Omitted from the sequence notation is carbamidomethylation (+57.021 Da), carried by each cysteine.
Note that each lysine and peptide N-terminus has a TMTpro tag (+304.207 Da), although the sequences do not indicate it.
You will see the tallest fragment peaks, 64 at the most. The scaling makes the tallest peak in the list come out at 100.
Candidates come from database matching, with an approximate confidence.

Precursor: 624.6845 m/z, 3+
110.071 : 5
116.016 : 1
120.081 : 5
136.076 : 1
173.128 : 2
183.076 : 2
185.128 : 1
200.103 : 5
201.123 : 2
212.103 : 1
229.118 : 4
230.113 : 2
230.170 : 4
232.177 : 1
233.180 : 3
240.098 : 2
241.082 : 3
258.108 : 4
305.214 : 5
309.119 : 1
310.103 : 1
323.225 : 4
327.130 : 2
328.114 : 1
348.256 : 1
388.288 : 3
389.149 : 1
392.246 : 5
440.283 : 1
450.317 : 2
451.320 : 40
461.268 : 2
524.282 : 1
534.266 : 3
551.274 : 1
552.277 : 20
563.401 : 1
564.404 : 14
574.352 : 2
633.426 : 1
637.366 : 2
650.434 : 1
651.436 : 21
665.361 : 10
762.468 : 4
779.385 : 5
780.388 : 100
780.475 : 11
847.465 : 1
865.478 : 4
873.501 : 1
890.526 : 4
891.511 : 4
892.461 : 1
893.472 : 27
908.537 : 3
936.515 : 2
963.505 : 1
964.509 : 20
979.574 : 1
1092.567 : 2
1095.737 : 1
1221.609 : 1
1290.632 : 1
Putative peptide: SCLDLAQESLK [99%]
PTMs: only the fixed ones; Molecular formula: C68[13C]14H140N16[15N]4O26S; Theoretical neutral mass: 1871.0319 Da; Matched intensity: 84%; Bond coverage: 10 of 10; Protein: [F-actin]-monooxygenase MICAL1 (Mical1, D3ZBP4); Residues: 820-830; Protein's organism: Rattus norvegicus; Residues the ladder does not order: none
Peak identities:
110.071 : 5 unassigned
116.016 : 1 unassigned
120.081 : 5 unassigned
136.076 : 1 unassigned
173.128 : 2 int(SL-CO)
183.076 : 2 unassigned
185.128 : 1 int(LA)
200.103 : 5 int(AQ)
201.123 : 2 int(SL)
212.103 : 1 unassigned
229.118 : 4 int(LD)
230.113 : 2 int(QE-CO)
230.170 : 4 unassigned
232.177 : 1 unassigned
233.180 : 3 unassigned
240.098 : 2 int(QE-H2O)
241.082 : 3 unassigned
258.108 : 4 int(QE)
305.214 : 5 intact tag
309.119 : 1 unassigned
310.103 : 1 unassigned
323.225 : 4 unassigned
327.130 : 2 unassigned
328.114 : 1 unassigned
348.256 : 1 unassigned
388.288 : 3 unassigned
389.149 : 1 int(CLD)
392.246 : 5 b1
440.283 : 1 unassigned
450.317 : 2 unassigned
451.320 : 40 y1
461.268 : 2 unassigned
524.282 : 1 a2
534.266 : 3 b2-H2O
551.274 : 1 unassigned
552.277 : 20 b2
563.401 : 1 unassigned
564.404 : 14 y2
574.352 : 2 unassigned
633.426 : 1 y3-H2O
637.366 : 2 a3
650.434 : 1 unassigned
651.436 : 21 y3
665.361 : 10 b3
762.468 : 4 y4-H2O
779.385 : 5 unassigned
780.388 : 100 b4
780.475 : 11 y4
847.465 : 1 unassigned
865.478 : 4 a5
873.501 : 1 unassigned
890.526 : 4 y5-H2O
891.511 : 4 y5-NH3
892.461 : 1 unassigned
893.472 : 27 b5
908.537 : 3 y5
936.515 : 2 a6
963.505 : 1 unassigned
964.509 : 20 b6
979.574 : 1 y6
1092.567 : 2 b7
1095.737 : 1 unassigned
1221.609 : 1 b8
1290.632 : 1 b9-H2O

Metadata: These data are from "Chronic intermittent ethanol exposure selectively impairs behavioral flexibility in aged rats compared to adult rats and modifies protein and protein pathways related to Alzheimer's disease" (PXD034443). The material is from Rattus norvegicus. Sample conditions: material: hippocampus; time: aged (70 weeks old at start); tmt mix: ethanol gavage and water gavage rats; fraction: 1. Cleavage enzyme: trypsin. The experiment used Q Exactive HF as its mass spectrometer.